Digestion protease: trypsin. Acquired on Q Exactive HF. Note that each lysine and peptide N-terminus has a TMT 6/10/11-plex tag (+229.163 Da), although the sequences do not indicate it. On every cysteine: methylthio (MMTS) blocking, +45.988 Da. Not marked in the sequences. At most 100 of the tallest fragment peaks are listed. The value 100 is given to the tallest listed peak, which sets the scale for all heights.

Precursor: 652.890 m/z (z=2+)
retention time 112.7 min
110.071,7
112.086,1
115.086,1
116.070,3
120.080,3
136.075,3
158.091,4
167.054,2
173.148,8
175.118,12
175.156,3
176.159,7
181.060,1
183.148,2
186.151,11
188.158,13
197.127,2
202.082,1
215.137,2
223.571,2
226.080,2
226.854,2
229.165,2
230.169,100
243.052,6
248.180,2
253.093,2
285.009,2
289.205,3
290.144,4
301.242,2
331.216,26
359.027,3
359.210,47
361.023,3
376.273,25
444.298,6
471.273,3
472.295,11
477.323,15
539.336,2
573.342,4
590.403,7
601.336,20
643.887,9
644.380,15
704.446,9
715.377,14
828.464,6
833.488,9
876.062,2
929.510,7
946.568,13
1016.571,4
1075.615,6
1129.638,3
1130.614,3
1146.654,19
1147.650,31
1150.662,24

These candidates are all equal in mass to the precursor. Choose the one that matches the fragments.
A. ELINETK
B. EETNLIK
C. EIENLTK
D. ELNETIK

Which one? C, EIENLTK.

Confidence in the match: 0.99
Annotated peaks: [(230.169, "intact tag"), (359.210, "b1"), (331.216, "a1"), (376.273, "y1"), (601.336, "b3"), (644.380, "p-17^2+"), (477.323, "y2"), (715.377, "b4"), (946.568, "y6"), (472.295, "b2"), (704.446, "y4"), (833.488, "y5"), (643.887, "p-18^2+"), (929.510, "b6"), (590.403, "y3"), (444.298, "a2"), (828.464, "b5"), (573.342, "a3"), (215.137, "internal LT"), (197.127, "internal LT-18")]